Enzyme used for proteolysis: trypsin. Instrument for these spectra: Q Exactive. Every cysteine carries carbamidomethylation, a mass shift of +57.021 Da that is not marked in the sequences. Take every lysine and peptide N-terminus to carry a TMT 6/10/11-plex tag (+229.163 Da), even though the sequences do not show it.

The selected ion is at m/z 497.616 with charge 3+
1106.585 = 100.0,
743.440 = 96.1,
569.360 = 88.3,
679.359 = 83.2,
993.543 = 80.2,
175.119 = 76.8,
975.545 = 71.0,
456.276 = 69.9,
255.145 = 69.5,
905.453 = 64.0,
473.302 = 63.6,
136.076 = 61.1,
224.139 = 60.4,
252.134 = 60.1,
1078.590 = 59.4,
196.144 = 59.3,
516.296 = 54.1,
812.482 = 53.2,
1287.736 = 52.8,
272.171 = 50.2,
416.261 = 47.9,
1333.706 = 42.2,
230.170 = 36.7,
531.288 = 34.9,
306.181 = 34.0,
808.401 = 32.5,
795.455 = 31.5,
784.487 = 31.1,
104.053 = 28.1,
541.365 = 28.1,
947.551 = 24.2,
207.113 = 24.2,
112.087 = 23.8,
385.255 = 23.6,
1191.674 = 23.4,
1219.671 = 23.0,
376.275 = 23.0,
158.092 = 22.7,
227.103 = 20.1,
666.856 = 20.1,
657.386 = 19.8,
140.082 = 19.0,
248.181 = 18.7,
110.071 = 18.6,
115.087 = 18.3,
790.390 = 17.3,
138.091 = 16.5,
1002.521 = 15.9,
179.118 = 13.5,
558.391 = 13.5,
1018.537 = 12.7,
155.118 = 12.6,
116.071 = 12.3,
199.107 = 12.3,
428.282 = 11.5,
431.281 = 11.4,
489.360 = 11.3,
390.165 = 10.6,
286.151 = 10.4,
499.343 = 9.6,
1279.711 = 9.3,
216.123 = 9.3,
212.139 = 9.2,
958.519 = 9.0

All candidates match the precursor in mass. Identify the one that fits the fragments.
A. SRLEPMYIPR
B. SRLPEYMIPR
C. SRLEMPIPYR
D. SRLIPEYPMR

Best fit: B

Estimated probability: 0.99
Peak identities:
m/z 175.119: y1
m/z 272.171: y2
m/z 385.255: y3
m/z 516.296: y4
m/z 679.359: y5
m/z 808.401: y6
m/z 905.453: y7
m/z 1018.537: y8
m/z 473.302: b2
m/z 812.482: b5
m/z 975.545: b6
m/z 1106.585: b7
m/z 1219.671: b8
m/z 158.092: y1-NH3
m/z 255.145: y2-NH3
m/z 790.390: y6-H2O
m/z 456.276: b2-NH3
m/z 569.360: b3-NH3
m/z 795.455: b5-NH3
m/z 958.519: b6-NH3
m/z 558.391: a3
m/z 784.487: a5
m/z 947.551: a6
m/z 1078.590: a7
m/z 1191.674: a8
m/z 199.107: int(PE-CO)
m/z 227.103: int(PE)
m/z 390.165: int(PEY)
m/z 104.053: imm(M)
m/z 112.087: imm(R-NH3)
m/z 136.076: imm(Y)
m/z 230.170: whole tag